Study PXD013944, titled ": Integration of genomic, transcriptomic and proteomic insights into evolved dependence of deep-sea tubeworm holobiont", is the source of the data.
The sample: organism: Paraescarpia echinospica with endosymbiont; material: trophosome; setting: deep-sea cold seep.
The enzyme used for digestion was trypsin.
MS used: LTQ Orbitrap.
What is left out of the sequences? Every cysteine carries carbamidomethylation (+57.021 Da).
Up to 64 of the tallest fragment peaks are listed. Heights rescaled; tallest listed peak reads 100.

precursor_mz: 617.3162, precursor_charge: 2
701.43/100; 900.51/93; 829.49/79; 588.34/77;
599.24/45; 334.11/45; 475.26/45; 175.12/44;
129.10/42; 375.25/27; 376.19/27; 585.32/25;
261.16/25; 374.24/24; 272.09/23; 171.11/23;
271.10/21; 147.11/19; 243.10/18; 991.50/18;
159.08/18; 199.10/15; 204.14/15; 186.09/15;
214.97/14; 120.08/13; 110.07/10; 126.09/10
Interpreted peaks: 175.12 y1, 376.19 y3, 475.26 y4, 588.34 y5, 701.43 y6, 829.49 y7, 900.51 y8, 334.11 b3, 159.08 a2
Suggested sequence: DAM[+15.9949]AQILVNSR, 99%
PTMs: oxidation on M3
Molecular formula: C50H88N16O18S
Error: -0.4 ppm
Matched intensity: 57%
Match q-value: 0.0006
Observed mass: 1232.618 Da